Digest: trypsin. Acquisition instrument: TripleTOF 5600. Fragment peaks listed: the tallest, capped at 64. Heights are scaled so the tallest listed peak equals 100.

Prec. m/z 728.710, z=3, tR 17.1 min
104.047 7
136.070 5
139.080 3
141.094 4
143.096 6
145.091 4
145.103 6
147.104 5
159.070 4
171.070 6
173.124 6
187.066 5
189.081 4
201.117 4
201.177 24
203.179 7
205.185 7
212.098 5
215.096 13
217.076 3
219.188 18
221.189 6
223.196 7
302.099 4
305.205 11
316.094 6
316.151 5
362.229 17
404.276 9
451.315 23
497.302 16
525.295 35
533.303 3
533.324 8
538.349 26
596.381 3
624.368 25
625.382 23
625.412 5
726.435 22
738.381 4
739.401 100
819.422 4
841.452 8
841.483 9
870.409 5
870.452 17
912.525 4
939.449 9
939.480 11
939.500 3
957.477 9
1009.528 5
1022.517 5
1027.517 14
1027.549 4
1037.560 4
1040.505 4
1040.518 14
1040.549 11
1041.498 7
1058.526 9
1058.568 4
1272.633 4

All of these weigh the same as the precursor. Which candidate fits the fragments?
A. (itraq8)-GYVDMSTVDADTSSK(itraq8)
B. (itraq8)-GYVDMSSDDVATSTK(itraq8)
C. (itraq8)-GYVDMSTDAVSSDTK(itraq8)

A fits best.

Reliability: 0.99
Fragment assignments: 739.401 [b4]; 525.295 [b2]; 538.349 [y2]; 624.368 [b3]; 451.315 [y1]; 625.382 [y3]; 726.435 [y4]; 362.229 [b1]; 497.302 [a2]; 1027.517 [y7]; 939.449 [b6-18]; 957.477 [b6]; 1058.526 [b7]; 841.452 [y5]; 316.151 [int. TVD]; 1009.528 [y7-18]; 1040.505 [b7-18]; 302.099 [int. DAD]; 1272.633 [b9]; 596.381 [a3]